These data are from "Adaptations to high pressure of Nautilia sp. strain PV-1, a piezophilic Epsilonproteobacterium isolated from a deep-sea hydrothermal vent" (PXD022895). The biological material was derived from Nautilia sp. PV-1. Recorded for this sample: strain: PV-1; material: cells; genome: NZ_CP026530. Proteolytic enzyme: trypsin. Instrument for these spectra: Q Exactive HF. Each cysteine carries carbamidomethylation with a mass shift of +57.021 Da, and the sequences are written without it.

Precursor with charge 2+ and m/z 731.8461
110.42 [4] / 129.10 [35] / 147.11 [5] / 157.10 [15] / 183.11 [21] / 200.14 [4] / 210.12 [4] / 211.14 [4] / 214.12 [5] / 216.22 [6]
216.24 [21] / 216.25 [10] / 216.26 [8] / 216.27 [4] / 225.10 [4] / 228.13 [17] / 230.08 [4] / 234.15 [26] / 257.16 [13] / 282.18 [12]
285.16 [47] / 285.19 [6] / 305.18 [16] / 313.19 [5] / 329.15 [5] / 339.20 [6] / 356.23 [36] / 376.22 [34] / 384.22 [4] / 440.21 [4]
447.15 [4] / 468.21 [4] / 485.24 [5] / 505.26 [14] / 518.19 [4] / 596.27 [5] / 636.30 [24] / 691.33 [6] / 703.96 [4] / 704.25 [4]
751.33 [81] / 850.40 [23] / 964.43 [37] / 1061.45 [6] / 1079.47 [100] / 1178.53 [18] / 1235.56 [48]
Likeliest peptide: AGVGVDNVDMEAASK (prob. 99%)
Elemental formula: C59H99N17O24S
Precursor mass error: +0.5 ppm
Intensity explained: 82%
Bond coverage: 12 of 14
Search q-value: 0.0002
Source protein: D-3-phosphoglycerate dehydrogenase (serA, B9L9K8)
Fragment annotation:
ion	m/z
y1-18	129.10
y1	147.11
internal-GV	157.10
a3	200.14
b3-18	210.12
internal-NV	214.12
b3	228.13
internal-DN	230.08
y2	234.15
a4	257.16
b4	285.16
y3	305.18
internal-GVGV	313.19
internal-VDN	329.15
a5	356.23
y4	376.22
b5	384.22
internal-DMEA	447.15
y5	505.26
b7-17	596.27
y6	636.30
y7	751.33
y8	850.40
y9	964.43
y10-18	1061.45
y10	1079.47
y11	1178.53
y12	1235.56